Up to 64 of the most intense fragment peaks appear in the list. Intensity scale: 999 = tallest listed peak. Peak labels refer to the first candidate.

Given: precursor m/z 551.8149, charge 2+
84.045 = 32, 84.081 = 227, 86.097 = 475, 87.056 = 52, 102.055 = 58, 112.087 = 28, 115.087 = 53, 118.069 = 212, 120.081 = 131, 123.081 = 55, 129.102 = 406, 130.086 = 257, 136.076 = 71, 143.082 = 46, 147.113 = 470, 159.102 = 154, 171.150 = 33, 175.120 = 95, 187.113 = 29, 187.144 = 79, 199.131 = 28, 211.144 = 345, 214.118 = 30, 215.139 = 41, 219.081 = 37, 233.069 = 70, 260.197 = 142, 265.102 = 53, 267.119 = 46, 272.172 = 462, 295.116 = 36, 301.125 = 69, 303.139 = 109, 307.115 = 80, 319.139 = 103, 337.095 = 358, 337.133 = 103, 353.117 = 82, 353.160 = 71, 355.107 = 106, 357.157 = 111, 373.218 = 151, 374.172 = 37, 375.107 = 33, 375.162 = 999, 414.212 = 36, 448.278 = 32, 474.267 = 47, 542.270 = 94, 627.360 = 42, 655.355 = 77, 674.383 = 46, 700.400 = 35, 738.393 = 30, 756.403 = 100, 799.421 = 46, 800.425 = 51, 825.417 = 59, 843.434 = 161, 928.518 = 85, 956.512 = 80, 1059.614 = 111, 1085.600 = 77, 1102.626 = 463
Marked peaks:
147.113 y1
260.197 y2
448.278 y4
143.082 b1
414.212 b3
542.270 b4
655.355 b5
756.403 b6
843.434 b7
956.512 b8
129.102 y1-H2O
130.086 y1-NH3
738.393 b6-H2O
825.417 b7-H2O
115.087 a1
627.360 a5
928.518 a8
1102.626 p
84.045 Q-NH3 immonium
84.081 K-NH3 immonium
86.097 L/I immonium
112.087 R-NH3 immonium
Matches:
- [Carbamyl]-VRDQITSLK: 65%
Observed mass: 1101.615 Da

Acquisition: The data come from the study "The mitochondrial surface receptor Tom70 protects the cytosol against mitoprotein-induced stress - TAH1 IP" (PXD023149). Origin (species): Saccharomyces cerevisiae. Experimental condition: material: cell lysate; extract: GFP-Trap immunoprecipitate. The protein sample was treated with trypsin for digestion. Spectra from Q Exactive HF. Note that fragments of known charge are reported as if singly charged.